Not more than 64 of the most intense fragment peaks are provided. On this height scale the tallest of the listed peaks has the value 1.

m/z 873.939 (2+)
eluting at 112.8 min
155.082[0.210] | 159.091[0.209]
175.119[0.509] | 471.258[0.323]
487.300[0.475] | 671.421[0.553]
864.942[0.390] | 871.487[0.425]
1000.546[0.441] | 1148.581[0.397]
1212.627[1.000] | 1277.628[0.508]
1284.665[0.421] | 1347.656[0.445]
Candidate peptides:
1. LGTQAEM(ox)EAEAIAQLR	good
Mods: oxidation on M7
Formula: C72H123N21O27S
Monoisotopic mass: 1745.8618 Da
Share of listed intensity explained: 66%
Bond coverage: 6 of 15
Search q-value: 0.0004
Observed mass: 1745.863 Da
Interpreted peaks: 175.119 -> y1; 471.258 -> b5; 487.300 -> y4; 671.421 -> y6; 864.942 -> precursor-18^2; 1000.546 -> y9; 1212.627 -> y11-64; 1347.656 -> y12

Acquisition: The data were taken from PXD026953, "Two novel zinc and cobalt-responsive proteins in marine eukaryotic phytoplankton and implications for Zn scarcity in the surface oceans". Sample conditions: organism: Thalassiosira pseudonana; strain: CCMP1335; material: whole cells; treatment: cobalt added (no zinc); time: log phase; medium: EDTA-buffered trace metal seawater medium. The proteins had been digested by trypsin. Measurements were performed with Q Exactive as the instrument.